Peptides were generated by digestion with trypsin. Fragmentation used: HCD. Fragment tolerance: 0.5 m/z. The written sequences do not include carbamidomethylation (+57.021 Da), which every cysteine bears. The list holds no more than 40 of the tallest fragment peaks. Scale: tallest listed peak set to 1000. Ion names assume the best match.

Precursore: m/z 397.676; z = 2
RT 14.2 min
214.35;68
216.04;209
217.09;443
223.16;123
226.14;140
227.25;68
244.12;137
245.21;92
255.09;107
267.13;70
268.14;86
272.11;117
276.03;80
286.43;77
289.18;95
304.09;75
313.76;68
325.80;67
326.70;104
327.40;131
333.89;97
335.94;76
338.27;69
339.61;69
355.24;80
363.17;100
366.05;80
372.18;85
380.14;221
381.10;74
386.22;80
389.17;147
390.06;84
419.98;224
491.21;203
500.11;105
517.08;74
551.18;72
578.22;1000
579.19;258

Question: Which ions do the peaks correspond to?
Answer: [(578.22, "y5"), (217.09, "b2"), (579.19, "y5 M+1"), (491.21, "y4"), (272.11, "y2-NH3"), (289.18, "y2"), (276.03, "a3"), (304.09, "b3")]

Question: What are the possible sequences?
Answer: SESAMNR, probability 0.95

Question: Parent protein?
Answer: NAD-dependent malic enzyme 1 (mleA, P54572), residues 293 to 299.

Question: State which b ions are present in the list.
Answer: b2 and b3.